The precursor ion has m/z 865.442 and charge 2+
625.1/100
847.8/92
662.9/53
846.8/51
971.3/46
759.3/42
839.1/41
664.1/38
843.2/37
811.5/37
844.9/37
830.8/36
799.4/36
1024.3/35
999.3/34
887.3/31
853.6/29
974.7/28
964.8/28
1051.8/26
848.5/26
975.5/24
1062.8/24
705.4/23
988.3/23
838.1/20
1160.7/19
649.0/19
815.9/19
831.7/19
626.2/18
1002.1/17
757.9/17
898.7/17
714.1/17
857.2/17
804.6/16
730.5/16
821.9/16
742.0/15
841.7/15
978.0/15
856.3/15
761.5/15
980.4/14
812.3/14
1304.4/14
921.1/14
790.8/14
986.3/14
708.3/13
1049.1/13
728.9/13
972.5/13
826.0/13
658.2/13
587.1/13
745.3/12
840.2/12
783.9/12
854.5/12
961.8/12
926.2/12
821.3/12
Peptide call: VLDVSDITGAPEMLGGR - 90%
PTMs: none
Formula: C73H124N20O26S
Theoretical neutral mass: 1728.8716 Da
Matched intensity: 15%
Observed mass: 1728.869 Da
Annotated peaks: y7 or y15(2+) at 759.3 | y16(2+) at 815.9 | b8 at 843.2 | p-H2O(2+) at 856.3 | y9 at 887.3 | b10 at 971.3 | b10 iso1 at 972.5 | y10 at 988.3

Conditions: The sample was taken from Pieris rapae rapae. Sample details: health: wild-caught adult male. The enzyme used for digestion was trypsin. Instrument: Orbitrap Fusion Lumos; fragmentation: CID. Fragment tolerance: 0.5 m/z.